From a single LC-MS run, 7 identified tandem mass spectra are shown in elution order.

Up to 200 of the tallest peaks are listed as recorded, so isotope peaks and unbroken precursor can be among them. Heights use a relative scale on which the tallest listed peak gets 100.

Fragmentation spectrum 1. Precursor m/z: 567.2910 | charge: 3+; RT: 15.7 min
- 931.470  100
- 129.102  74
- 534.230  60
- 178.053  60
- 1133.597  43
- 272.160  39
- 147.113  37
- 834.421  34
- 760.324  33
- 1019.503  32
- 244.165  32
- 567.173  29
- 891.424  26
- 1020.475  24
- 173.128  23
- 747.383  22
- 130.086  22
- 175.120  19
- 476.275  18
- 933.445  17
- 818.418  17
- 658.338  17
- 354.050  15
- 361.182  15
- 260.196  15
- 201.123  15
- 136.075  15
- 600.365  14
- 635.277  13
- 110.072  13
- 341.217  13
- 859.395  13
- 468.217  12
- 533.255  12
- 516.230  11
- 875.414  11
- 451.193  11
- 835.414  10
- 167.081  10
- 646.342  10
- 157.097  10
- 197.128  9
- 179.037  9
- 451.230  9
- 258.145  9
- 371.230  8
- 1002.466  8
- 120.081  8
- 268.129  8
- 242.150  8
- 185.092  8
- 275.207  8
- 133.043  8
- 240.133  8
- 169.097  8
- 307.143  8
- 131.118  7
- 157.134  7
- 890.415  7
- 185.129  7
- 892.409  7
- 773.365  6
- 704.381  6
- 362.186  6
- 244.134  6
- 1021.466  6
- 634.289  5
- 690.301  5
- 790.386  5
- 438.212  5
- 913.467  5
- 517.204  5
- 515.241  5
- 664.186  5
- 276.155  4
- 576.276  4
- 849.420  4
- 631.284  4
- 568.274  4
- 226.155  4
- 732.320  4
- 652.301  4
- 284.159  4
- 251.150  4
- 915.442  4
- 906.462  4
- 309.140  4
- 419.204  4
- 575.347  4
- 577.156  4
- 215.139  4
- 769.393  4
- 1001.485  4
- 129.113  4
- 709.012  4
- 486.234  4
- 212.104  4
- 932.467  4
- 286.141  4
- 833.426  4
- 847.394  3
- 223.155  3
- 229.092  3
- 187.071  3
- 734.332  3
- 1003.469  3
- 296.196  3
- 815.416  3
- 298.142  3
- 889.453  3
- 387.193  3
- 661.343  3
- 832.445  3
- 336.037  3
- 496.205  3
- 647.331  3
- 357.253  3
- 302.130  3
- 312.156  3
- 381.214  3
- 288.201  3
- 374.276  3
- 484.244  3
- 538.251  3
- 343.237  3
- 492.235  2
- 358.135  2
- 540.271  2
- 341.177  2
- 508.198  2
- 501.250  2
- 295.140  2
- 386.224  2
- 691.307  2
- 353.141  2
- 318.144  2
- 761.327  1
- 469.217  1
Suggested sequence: EKNNPSVPSTIQEEK [0.99]
Modifications: none | Formula: C71H118N20O28 | Mass error: +5.1 ppm
Marked peaks: [(147.113, "y(1)"), (276.155, "y(2)"), (533.255, "y(4)"), (646.342, "y(5)"), (747.383, "y(6)"), (834.421, "y(7)"), (931.470, "y(8)"), (258.145, "b(2)"), (486.234, "b(4)"), (769.393, "b(7)"), (129.102, "y(1)-H2O"), (130.086, "y(1)-NH3"), (387.193, "y(3)-H2O"), (515.241, "y(4)-H2O"), (516.230, "y(4)-NH3"), (913.467, "y(8)-H2O"), (240.133, "b(2)-H2O"), (468.217, "b(4)-H2O"), (652.301, "b(6)-H2O"), (849.420, "b(8)-NH3"), (268.129, "PST-H2O internal"), (284.159, "PSV internal"), (286.141, "PST internal"), (381.214, "PSVP internal"), (469.217, "b(4)-H2O iso1"), (932.467, "y(8) iso1")]

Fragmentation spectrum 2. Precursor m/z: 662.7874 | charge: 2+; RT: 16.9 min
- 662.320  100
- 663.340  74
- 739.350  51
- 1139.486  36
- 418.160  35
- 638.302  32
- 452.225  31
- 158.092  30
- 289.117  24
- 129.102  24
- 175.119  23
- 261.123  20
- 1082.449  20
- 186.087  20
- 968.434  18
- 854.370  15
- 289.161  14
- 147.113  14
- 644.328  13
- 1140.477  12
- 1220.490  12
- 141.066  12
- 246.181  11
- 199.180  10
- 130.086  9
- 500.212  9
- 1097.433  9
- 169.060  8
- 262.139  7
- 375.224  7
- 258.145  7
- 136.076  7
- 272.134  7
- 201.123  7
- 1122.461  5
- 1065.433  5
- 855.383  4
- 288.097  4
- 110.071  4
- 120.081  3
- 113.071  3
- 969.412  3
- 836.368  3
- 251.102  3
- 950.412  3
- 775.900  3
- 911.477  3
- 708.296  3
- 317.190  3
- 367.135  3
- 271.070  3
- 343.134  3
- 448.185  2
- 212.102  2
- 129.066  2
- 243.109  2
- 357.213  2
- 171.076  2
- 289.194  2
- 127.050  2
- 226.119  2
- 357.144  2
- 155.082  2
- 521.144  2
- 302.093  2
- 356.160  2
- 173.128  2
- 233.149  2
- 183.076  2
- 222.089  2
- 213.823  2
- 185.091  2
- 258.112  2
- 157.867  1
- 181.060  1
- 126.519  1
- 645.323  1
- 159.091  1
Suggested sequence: NAGNNDTWYNR [0.99]
Modifications: none | Formula: C55H77N19O20 | Mass error: +0.8 ppm
Marked peaks: [(175.119, "y(1)"), (289.161, "y(2)"), (452.225, "y(3)"), (638.302, "y(4)"), (739.350, "y(5)"), (854.370, "y(6)"), (1082.449, "y(8)"), (1139.486, "y(9)"), (186.087, "b(2)"), (243.109, "b(3)"), (272.134, "y(2)-NH3"), (836.368, "y(6)-H2O"), (950.412, "y(7)-H2O"), (1065.433, "y(8)-NH3"), (1122.461, "y(9)-NH3"), (169.060, "b(2)-NH3"), (158.092, "a(2)"), (129.066, "AG internal"), (136.076, "immonium Y"), (159.091, "immonium W")]

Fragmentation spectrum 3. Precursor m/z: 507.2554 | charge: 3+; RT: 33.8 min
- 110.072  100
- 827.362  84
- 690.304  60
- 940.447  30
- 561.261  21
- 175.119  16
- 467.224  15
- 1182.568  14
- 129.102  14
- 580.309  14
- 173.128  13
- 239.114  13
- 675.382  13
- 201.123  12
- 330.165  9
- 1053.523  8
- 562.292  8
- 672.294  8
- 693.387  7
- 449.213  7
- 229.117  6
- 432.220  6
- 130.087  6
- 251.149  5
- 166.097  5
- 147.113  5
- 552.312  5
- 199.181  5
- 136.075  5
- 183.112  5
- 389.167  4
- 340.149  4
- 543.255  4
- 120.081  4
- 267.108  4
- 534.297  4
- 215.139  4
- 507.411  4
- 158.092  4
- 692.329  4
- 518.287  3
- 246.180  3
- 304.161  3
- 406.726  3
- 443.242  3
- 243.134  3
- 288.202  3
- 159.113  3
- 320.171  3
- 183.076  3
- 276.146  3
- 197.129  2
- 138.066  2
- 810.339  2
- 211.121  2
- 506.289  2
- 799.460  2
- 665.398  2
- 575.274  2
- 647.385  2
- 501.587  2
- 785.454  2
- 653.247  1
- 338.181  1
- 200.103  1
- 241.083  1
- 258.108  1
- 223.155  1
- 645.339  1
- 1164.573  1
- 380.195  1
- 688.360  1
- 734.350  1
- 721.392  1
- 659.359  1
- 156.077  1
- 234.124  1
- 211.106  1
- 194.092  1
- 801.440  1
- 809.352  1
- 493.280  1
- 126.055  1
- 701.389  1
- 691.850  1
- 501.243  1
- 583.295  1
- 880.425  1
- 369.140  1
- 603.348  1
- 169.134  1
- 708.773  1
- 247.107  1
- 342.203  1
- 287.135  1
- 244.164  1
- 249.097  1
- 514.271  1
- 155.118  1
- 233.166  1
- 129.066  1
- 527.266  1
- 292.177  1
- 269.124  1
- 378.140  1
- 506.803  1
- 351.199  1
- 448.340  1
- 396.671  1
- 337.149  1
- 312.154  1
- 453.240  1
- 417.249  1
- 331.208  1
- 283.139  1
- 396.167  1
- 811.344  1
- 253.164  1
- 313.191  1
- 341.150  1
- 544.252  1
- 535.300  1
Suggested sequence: HTVEILHEEQER [0.99]
Modifications: none | Formula: C64H102N20O23 | Mass error: +1.1 ppm
Marked peaks: [(175.119, "y(1)"), (304.161, "y(2)"), (432.220, "y(3)"), (561.261, "y(4)"), (690.304, "y(5)"), (827.362, "y(6)"), (940.447, "y(7)"), (1053.523, "y(8)"), (527.266, "y(8)^2+"), (1182.568, "y(9)"), (691.850, "y(11)^2+"), (239.114, "b(2)"), (338.181, "b(3)"), (467.224, "b(4)"), (580.309, "b(5)"), (693.387, "b(6)"), (158.092, "y(1)-NH3"), (287.135, "y(2)-NH3"), (543.255, "y(4)-H2O"), (672.294, "y(5)-H2O"), (809.352, "y(6)-H2O"), (810.339, "y(6)-NH3"), (320.171, "b(3)-H2O"), (449.213, "b(4)-H2O"), (562.292, "b(5)-H2O"), (675.382, "b(6)-H2O"), (406.726, "b(7)-H2O^2+"), (211.121, "a(2)"), (552.312, "a(5)"), (665.398, "a(6)"), (173.128, "TV-CO internal"), (183.112, "TV-H2O internal"), (201.123, "TV internal"), (211.106, "VE-H2O internal"), (215.139, "EI-CO internal"), (223.155, "LH-CO internal"), (229.117, "VE internal"), (243.134, "EI internal"), (249.097, "HE-H2O internal"), (251.149, "LH internal"), (258.108, "EQ internal"), (267.108, "HE internal"), (312.154, "TVE-H2O internal"), (330.165, "TVE internal"), (342.203, "VEI internal"), (380.195, "LHE internal"), (110.072, "immonium H"), (811.344, "y(6)-NH3 iso1")]

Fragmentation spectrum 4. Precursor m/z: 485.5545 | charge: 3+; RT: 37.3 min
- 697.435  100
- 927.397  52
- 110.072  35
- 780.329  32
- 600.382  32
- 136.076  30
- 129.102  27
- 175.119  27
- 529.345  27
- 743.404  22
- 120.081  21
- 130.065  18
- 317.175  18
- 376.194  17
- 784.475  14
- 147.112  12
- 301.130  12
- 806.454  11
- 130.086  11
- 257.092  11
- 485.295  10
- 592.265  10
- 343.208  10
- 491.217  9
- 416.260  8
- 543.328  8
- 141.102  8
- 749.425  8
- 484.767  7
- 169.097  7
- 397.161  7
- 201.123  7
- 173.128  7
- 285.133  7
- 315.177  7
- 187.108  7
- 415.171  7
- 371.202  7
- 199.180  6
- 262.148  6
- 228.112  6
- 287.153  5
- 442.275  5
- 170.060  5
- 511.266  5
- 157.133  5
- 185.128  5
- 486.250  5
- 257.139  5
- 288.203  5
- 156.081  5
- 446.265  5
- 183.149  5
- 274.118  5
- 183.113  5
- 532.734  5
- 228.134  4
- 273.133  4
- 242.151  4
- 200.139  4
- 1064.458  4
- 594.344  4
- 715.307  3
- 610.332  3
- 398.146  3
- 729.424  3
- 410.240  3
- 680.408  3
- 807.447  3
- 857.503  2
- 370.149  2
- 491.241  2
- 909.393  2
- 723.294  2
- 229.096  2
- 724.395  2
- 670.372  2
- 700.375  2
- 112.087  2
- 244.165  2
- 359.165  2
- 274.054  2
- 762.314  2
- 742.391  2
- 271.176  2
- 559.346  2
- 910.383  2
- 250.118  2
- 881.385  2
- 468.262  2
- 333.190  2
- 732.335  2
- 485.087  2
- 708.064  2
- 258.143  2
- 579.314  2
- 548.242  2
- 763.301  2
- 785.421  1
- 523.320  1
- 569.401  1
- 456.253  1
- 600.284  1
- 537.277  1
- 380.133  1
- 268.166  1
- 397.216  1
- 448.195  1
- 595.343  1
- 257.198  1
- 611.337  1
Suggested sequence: INYHFGMTDNSR [0.99]
Modifications: none | Formula: C62H91N19O20S | Mass error: +0.6 ppm
Marked peaks: [(175.119, "y(1)"), (262.148, "y(2)"), (376.194, "y(3)"), (491.217, "y(4)"), (592.265, "y(5)"), (780.329, "y(7)"), (927.397, "y(8)"), (1064.458, "y(9)"), (532.734, "y(9)^2+"), (228.134, "b(2)"), (359.165, "y(3)-NH3"), (762.314, "y(7)-H2O"), (763.301, "y(7)-NH3"), (909.393, "y(8)-H2O"), (200.139, "a(2)"), (415.171, "NYH internal"), (448.195, "YHF internal"), (110.072, "immonium H"), (112.087, "immonium R-NH3"), (120.081, "immonium F"), (136.076, "immonium Y")]

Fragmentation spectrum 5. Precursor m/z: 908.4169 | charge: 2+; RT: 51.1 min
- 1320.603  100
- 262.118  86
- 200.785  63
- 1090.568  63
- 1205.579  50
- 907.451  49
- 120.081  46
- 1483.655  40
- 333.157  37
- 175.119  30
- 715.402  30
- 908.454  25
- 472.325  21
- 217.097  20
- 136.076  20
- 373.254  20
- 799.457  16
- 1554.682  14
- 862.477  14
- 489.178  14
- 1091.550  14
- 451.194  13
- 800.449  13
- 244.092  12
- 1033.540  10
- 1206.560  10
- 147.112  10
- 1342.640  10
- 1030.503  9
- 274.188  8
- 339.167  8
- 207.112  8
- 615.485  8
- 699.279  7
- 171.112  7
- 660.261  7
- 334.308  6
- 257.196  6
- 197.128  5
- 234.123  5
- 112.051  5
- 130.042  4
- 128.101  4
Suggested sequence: FNAYDDGGNFNEVVVR [0.99]
Modifications: none | Formula: C80H114N22O27 | Mass error: -1.7 ppm
Marked peaks: [(175.119, "y(1)"), (274.188, "y(2)"), (373.254, "y(3)"), (472.325, "y(4)"), (715.402, "y(6)"), (862.477, "y(7)"), (1033.540, "y(9)"), (1090.568, "y(10)"), (1205.579, "y(11)"), (1320.603, "y(12)"), (1483.655, "y(13)"), (262.118, "b(2)"), (333.157, "b(3)"), (234.123, "a(2)"), (244.092, "NE internal"), (120.081, "immonium F"), (136.076, "immonium Y")]

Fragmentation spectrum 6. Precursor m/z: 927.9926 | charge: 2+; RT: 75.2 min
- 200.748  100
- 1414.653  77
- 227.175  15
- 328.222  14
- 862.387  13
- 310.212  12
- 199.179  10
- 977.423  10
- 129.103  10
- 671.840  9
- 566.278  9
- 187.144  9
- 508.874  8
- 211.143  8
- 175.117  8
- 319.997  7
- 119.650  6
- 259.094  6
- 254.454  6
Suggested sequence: IITLPLNLDNVSEEER [0.90]
Modifications: none | Formula: C80H135N21O29 | Mass error: -1.5 ppm
Marked peaks: [(175.117, "y(1)"), (862.387, "y(7)"), (977.423, "y(8)"), (1414.653, "y(12)"), (227.175, "b(2)"), (328.222, "b(3)"), (310.212, "b(3)-H2O"), (199.179, "a(2)"), (211.143, "LP internal"), (259.094, "EE internal")]

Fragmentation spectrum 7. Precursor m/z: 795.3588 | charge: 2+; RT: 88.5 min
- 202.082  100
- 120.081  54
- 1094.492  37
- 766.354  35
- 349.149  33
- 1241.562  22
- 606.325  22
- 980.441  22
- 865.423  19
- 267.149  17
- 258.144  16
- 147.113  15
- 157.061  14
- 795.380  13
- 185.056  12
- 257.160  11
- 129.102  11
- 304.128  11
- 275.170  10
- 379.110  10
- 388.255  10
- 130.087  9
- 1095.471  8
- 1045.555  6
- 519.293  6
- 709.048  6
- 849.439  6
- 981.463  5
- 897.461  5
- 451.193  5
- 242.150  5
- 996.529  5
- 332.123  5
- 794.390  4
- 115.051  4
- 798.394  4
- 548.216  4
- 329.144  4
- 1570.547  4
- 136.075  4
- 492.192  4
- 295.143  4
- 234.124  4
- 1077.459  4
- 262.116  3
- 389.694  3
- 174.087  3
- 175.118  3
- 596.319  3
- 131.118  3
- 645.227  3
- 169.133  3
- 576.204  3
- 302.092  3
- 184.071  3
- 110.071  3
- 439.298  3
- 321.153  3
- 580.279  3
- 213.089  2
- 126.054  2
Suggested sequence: SNFFNDVC(cam)SMLQK [0.99]
Modifications: carbamidomethylation on C8 | Formula: C68H104N18O22S2 | Mass error: +1.0 ppm
Marked peaks: [(147.113, "y(1)"), (275.170, "y(2)"), (388.255, "y(3)"), (519.293, "y(4)"), (606.325, "y(5)"), (766.354, "y(6)"), (865.423, "y(7)"), (980.441, "y(8)"), (1094.492, "y(9)"), (1241.562, "y(10)"), (202.082, "b(2)"), (349.149, "b(3)"), (129.102, "y(1)-H2O"), (130.087, "y(1)-NH3"), (257.160, "y(2)-H2O"), (258.144, "y(2)-NH3"), (1077.459, "y(9)-NH3"), (184.071, "b(2)-H2O"), (185.056, "b(2)-NH3"), (332.123, "b(3)-NH3"), (174.087, "a(2)"), (321.153, "a(3)"), (234.124, "NF-CO internal"), (242.150, "LQ internal"), (262.116, "NF internal"), (267.149, "FF-CO internal"), (295.143, "FF internal"), (329.144, "NDV internal"), (379.110, "C(cam)SM internal"), (492.192, "C(cam)SML internal"), (120.081, "immonium F")]

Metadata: Species: Apis mellifera. Nurse bee antennae homogenized in liquid nitrogen, urea/thiourea/CHAPS lysis, trypsin digestion, high pH reversed-phase fractionation into 7 fractions; nano-LC-MS/MS on Q Exactive HF with EASY-nLC 1200; label-free quantification in PEAKS. Digest: trypsin.